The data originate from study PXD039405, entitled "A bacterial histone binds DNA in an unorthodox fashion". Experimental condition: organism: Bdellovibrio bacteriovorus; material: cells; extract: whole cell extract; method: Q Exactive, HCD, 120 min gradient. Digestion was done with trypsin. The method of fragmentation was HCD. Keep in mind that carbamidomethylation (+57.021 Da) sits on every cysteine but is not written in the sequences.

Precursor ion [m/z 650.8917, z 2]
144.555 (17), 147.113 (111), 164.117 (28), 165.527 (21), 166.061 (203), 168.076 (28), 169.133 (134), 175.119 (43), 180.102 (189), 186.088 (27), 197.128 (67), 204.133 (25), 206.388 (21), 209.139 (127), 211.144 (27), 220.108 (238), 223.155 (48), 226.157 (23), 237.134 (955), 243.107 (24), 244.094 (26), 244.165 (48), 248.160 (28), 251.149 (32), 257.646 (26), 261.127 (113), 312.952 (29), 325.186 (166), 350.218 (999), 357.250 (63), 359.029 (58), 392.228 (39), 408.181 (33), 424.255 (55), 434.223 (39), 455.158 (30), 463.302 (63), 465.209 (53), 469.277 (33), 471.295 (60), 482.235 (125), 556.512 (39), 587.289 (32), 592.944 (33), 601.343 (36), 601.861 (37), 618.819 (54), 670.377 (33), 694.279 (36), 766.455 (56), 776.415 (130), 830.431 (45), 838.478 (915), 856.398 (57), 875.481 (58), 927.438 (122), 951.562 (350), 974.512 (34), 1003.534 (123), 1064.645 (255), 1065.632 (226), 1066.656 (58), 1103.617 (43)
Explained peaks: {"y1": 147.11, "a2": 209.14, "IP internal": 211.14, "HI-28 internal": 223.16, "b2": 237.13, "QN internal": 243.11, "HI internal": 251.15, "NPL internal": 325.19, "b3": 350.22, "y3": 357.25, "b4": 463.30, "y4": 471.30, "PAAQN internal": 482.24, "y8": 838.48, "y9": 951.56, "y10": 1064.65}
Best hit: VHIIPAAQNPLK
Estimated probability: 0.98
Molecular formula: C60H101N17O15
Monoisotopic mass: 1299.7663 Da
Backbone bonds with an ion: 6 of 11
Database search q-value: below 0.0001
From protein: Multifunctional fusion protein (rsfS, A0A150WQH7)